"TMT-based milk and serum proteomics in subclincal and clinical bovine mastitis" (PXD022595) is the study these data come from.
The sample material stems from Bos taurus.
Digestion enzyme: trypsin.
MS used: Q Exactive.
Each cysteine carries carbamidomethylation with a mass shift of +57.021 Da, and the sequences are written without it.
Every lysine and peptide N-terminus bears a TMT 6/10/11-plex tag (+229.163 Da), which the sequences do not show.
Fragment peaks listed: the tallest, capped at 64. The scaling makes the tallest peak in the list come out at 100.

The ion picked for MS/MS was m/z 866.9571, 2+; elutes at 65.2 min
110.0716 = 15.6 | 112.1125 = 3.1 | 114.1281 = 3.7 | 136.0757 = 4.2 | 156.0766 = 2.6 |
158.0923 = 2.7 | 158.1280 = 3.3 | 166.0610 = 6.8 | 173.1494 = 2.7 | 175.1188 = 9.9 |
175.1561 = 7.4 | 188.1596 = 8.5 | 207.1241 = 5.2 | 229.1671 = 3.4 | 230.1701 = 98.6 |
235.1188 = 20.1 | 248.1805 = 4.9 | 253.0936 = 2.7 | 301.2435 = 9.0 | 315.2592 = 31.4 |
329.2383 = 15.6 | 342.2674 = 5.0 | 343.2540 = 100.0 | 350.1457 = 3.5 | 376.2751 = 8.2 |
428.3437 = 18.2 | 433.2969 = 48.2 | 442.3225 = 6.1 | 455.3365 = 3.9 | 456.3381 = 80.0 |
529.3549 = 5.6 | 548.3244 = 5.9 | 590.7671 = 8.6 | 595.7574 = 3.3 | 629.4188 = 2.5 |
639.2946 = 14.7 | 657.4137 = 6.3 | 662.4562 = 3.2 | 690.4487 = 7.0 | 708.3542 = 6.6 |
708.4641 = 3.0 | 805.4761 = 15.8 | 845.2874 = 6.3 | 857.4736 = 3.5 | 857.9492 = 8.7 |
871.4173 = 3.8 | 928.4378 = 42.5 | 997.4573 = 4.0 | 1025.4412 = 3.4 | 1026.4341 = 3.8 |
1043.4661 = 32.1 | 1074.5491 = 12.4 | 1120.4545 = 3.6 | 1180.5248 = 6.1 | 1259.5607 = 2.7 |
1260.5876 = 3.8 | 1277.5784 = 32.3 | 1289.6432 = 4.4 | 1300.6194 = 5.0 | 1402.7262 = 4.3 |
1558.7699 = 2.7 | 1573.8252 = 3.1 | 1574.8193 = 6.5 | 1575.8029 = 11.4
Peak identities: 110.07 [imm(H)], 136.08 [imm(Y)], 207.12 [internal PH-CO], 230.17 [cleaved tag], 235.12 [internal PH], 253.09 [internal HN[Deamidated]], 315.26 [a1], 343.25 [b1], 350.15 [internal PHN[Deamidated]], 376.28 [y1], 428.34 [a2], 433.30 [y2], 456.34 [b2], 548.32 [y3], 590.77 [y8^2], 639.29 [y9^2], 662.46 [a4], 690.45 [b4], 708.35 [y4], 805.48 [b5], 857.95 [precursor-H2O^2], 871.42 [y5], 928.44 [y6], 1026.43 [y7-NH3], 1043.47 [y7], 1180.52 [y8], 1259.56 [y9-H2O], 1277.58 [y9], 1300.62 [b9]
Sequence: LIPHN[Deamidated]GYCDGK, 99%
Mods: deamidation on N5
Chemical formula: C71[13C]8H123N17[15N]2O22S
Theoretical neutral mass: 1731.9020 Da
Precursor mass error: -1.3 ppm
Share of listed intensity explained: 77%
Bonds covered: 10 of 10
From protein: Retinol-binding protein 4 (RBP4, P18902)
Location: 167-177
Species: Bos taurus
Measured neutral mass: 1731.900 Da